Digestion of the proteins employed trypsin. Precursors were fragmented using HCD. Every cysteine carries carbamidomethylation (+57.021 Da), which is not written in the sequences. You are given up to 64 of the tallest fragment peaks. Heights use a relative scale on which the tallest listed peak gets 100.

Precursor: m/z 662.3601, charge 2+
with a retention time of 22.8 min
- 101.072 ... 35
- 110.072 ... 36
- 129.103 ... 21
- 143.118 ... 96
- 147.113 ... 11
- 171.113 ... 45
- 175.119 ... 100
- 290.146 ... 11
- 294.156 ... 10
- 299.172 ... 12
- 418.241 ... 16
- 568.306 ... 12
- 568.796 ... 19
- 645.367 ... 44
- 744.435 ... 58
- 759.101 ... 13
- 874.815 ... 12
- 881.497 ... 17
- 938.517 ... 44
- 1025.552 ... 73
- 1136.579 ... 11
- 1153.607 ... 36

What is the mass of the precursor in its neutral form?
In daltons, 1322.706, from (m/z − 1.00728) × 2.

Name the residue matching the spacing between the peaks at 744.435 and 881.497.
The observed gap, 137.062, agrees with the residue mass of histidine (H), 137.059.

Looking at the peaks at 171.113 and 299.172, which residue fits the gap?
The step is 128.059; glutamine (Q) has residue mass 128.059 and matches it.

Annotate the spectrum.
- 175.119: y1 +R
- 290.146: y2 +D
- 418.241: y3 +K
- 645.367: y5 +NL
- 744.435: y6 +V
- 881.497: y7 +H
- 938.517: y8 +G
- 1025.552: y9 +S
- 1153.607: y10 +Q
- 171.113: b2 +AV
- 299.172: b3 +Q
- 1136.579: y10-NH3
- 568.306: y10-H2O++
- 568.796: y10-NH3++
- 143.118: a2
- 294.156: internal-GHV
- 101.072: imm Q
- 110.072: imm H

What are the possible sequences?
AVQSGHVNLKDR
Certainty: 99%

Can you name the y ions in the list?
y1, y2, y3, y5, y6, y7, y8, y9 and y10.

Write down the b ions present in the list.
b2 and b3.